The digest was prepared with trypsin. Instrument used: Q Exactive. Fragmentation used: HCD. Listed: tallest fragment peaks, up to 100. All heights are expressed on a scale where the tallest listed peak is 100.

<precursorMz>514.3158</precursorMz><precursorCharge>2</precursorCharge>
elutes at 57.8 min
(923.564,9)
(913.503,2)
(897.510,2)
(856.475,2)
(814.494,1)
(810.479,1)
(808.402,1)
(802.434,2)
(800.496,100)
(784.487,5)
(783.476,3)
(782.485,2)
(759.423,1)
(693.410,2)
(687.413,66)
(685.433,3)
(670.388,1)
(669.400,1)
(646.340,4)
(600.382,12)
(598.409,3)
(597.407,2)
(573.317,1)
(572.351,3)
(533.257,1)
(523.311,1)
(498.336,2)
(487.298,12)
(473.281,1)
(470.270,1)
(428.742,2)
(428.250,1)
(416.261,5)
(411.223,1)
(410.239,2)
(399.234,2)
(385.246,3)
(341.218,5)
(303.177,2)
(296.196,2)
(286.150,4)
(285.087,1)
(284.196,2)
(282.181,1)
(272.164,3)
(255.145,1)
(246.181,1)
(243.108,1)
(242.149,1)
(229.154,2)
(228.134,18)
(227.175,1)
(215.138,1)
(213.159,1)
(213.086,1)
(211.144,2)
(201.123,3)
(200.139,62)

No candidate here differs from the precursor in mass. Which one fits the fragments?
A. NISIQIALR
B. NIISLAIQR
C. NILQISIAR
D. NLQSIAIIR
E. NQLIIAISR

Candidate B.

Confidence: confident, 99%
Interpreted peaks: 200.14 (a2) | 201.12 (IS internal) | 227.18 (II internal) | 228.13 (b2) | 242.15 (IQ internal) | 286.15 (y2-NH3) | 303.18 (y2) | 341.22 (b3) | 385.25 (ISLA internal) | 399.23 (y3-NH3) | 410.24 (b4-H2O) | 411.22 (b4-NH3) | 416.26 (y3) | 428.25 (b4) | 470.27 (y4-NH3) | 487.30 (y4) | 600.38 (y5) | 669.40 (y6-H2O) | 670.39 (y6-NH3) | 687.41 (y6) | 782.49 (y7-H2O) | 783.48 (y7-NH3) | 800.50 (y7)